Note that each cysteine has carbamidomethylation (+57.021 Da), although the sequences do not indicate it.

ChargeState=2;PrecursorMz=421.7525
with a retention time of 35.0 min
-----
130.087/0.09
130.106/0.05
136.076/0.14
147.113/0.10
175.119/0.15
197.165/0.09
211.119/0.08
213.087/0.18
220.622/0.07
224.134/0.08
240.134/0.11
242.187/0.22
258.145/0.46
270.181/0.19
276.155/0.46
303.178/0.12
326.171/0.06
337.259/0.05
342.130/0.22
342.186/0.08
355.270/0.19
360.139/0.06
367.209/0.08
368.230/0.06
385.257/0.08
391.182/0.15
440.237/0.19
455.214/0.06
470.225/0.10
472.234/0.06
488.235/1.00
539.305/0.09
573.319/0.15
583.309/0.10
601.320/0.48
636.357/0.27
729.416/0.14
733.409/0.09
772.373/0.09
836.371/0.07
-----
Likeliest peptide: IKIPDEK
How sure: 0.90
Competing matches: IKLPDEK, probability 0.05
These differ only by I and L, which have the same mass.
Modified residues: none; Monoisotopic mass: 841.4909 Da; Cleavages seen: 6 of 6; Neutral mass: 841.490 Da; Residues whose order the peaks leave open: none
Peaks accounted for for the first candidate: [(147.113, "y1"), (276.155, "y2"), (391.182, "y3"), (488.235, "y4"), (601.320, "y5"), (729.416, "y6"), (242.187, "b2"), (355.270, "b3"), (130.087, "y1-NH3"), (258.145, "y2-H2O"), (470.225, "y4-H2O"), (583.309, "y5-H2O"), (337.259, "b3-H2O"), (213.087, "internal PD"), (326.171, "internal IPD"), (342.130, "internal PDE"), (455.214, "internal IPDE")]

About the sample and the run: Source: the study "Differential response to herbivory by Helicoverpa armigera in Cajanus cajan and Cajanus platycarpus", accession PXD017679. Sample species: Cajanus cajan. The sample: material: leaf. The peptides come from proteins digested with trypsin. The data come from Q Exactive HF.